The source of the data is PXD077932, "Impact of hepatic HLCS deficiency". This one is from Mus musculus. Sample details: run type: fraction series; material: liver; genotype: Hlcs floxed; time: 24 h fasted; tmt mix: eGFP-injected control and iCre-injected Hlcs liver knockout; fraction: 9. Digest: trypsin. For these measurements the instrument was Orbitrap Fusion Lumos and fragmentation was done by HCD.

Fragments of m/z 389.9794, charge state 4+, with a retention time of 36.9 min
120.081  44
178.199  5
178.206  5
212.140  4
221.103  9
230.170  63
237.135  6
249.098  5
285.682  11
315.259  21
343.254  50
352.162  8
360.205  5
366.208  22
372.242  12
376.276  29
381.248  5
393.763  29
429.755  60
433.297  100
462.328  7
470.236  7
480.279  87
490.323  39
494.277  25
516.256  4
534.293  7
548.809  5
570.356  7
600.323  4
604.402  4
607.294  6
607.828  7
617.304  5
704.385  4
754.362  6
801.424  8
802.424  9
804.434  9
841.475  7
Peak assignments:
  376.28 y1
  433.30 y2
  570.36 y3
  285.68 y3++
  534.29 y7++
  607.83 y8++
  343.25 b1
  490.32 b2
  372.24 b4++
  429.76 b5++
  494.28 b6++
  841.48 b5-NH3
  315.26 a1
  462.33 a2
  516.26 FPRD internal
  120.08 immonium F
  230.17 cleaved tag
ID: (+229.16)-LFPRDEHGK(+229.16), firm
Modifications: a TMT 6/10/11-plex tag on the N-terminus and a TMT 6/10/11-plex tag on K9 | Formula: C65[13C]8H115N17[15N]2O18 | Explained intensity: 66% | Bonds covered: 7 of 8 | Protein match: 3-alpha-hydroxysteroid dehydrogenase type 1 (Akr1c14, Q91WT7) | Species: Mus musculus | Precursor neutral mass: 1555.888 Da | Order not fixed by the main ion series: P3-R4